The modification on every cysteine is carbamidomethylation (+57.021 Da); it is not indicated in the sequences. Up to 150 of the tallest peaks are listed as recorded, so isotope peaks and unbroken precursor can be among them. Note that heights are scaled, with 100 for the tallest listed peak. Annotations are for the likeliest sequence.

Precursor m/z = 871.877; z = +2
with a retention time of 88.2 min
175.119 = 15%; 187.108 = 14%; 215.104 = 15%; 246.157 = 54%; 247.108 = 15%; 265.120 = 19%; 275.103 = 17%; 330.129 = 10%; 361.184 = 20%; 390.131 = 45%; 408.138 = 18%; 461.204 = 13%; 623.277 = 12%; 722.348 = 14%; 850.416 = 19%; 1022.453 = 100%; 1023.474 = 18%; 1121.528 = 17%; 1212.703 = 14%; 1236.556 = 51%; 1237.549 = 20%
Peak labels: 175.12 y1, 187.11 int(DV-CO), 215.10 int(DV), 246.16 y2, 265.12 a2, 275.10 b2-H2O, 330.13 int(DVD), 361.18 y3, 390.13 b3-H2O, 408.14 b3, 623.28 y5, 722.35 y6, 850.42 y7, 1022.45 y9, 1121.53 y10, 1236.56 y11, 1237.55 y11 isotope
Call: EYDVDVGDQVFDDAR (confidence 99%)
Modifications: none
Calculated mass: 1741.7431 Da
Intensity explained: 88%
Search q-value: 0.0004
From protein: Uncharacterized protein (THAPSDRAFT_4888, B8C0K9)
Location: 86-100
Measured neutral mass: 1741.739 Da

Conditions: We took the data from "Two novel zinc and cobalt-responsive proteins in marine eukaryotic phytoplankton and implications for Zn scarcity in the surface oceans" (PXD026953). The study asks how marine diatoms respond at the proteome level to scarce zinc and cobalt, and identifies two Zn/Co responsive proteins (ZCRP-A and ZCRP-B). In this dataset, Thalassiosira pseudonana cultures grown with added zinc (no cobalt) or with a range of added cobalt (no zinc) were analysed by label-free global proteomics. Digestion enzyme: trypsin. The experiment used Q Exactive as its mass spectrometer.